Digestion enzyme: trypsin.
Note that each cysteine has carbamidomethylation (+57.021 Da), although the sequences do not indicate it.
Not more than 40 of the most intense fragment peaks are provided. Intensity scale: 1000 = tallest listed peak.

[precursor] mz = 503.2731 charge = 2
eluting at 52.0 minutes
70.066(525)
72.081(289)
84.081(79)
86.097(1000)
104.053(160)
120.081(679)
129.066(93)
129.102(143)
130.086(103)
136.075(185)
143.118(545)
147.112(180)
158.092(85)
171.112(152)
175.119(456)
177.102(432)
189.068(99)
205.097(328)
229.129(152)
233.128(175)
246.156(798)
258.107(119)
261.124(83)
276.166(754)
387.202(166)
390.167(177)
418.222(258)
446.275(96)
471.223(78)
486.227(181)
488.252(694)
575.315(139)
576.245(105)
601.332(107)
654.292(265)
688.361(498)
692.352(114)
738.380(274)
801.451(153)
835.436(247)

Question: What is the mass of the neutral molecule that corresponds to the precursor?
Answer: It is 1004.532 Da, since (m/z − 1.00728) × 2 gives that value.

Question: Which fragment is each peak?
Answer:
m/z 175.119: y1 +R
m/z 276.166: y2 +T
m/z 601.332: y5 +IPD
m/z 688.361: y6 +S
m/z 801.451: y7 +L
m/z 205.097: b2 +GF
m/z 158.092: y1-NH3
m/z 471.223: y4-NH3
m/z 387.202: b4-H2O
m/z 177.102: a2
m/z 70.066: immonium P
m/z 86.097: immonium L/I
m/z 120.081: immonium F

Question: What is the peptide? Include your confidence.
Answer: GFLSIPDTR
Reliability: 0.99
Alternative assignments: none close
Further peaks fit a co-eluting peptide: AVPYEWLK, 2+, precursor 503.28. Ions: y1 147.112, b2 171.112, y3 446.275, y4 575.315, y5 738.380, y6 835.436